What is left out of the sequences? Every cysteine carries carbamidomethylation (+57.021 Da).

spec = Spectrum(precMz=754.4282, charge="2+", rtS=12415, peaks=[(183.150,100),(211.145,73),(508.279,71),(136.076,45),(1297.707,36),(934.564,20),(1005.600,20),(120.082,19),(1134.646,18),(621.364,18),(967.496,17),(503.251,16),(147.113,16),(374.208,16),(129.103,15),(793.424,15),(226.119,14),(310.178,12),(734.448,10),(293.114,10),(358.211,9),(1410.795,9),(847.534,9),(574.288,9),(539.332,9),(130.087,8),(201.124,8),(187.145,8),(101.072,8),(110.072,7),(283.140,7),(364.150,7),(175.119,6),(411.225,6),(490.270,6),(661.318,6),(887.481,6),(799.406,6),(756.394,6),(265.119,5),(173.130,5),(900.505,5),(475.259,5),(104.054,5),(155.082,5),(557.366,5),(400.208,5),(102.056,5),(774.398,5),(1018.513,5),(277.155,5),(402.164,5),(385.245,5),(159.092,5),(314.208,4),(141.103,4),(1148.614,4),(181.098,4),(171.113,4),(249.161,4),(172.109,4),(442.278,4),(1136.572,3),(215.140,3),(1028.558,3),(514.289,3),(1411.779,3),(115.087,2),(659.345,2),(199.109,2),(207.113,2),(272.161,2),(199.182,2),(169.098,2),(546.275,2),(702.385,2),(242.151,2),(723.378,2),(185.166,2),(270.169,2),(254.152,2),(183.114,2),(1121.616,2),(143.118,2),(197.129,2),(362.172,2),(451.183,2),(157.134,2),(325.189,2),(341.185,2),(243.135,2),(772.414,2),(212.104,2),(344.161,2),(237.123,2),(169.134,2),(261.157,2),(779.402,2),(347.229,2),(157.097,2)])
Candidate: PLYEASLLLPTYK - high, 99%
Modifications: none; Molecular formula: C73H114N14O20; Monoisotopic mass: 1506.8334 Da; Precursor mass error: +5.6 ppm; Matched intensity: 72%; Backbone bonds with an ion: 12 of 12; Protein: Protocadherin Fat 1 (FAT1, Q14517); Position in protein: 1882-1894; Organism: Homo sapiens; Stretches of unproven order: none
Interpreted peaks:
* 102.056 = E immonium
* 129.103 = y1-18
* 130.087 = y1-17
* 136.076 = Y immonium
* 147.113 = y1
* 171.113 = internal PT-28
* 173.130 = internal SL-28
* 181.098 = internal PT-18
* 183.114 = internal SL-18
* 183.150 = a2
* 199.109 = internal PT
* 201.124 = internal SL
* 211.145 = b2
* 237.123 = internal TY-28
* 249.161 = internal LY-28
* 254.152 = internal ASL-18
* 265.119 = internal TY
* 272.161 = internal ASL
* 277.155 = internal LY
* 293.114 = internal YE
* 310.178 = y2
* 314.208 = internal SLL
* 344.161 = internal PTY-18
* 362.172 = internal PTY
* 364.150 = internal YEA
* 374.208 = b3
* 385.245 = internal ASLL
* 411.225 = y3
* 451.183 = internal YEAS
* 475.259 = a4
* 490.270 = y4-18
* 503.251 = b4
* 508.279 = y4
* 574.288 = b5
* 621.364 = y5
* 661.318 = b6
* 734.448 = y6
* 756.394 = b7-18
* 774.398 = b7
* 847.534 = y7
* 887.481 = b8
* 934.564 = y8
* 1005.600 = y9
* 1134.646 = y10
* 1297.707 = y11
* 1410.795 = y12

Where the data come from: The specimen is from Homo sapiens. Protease: trypsin. The peptide ions were fragmented by HCD.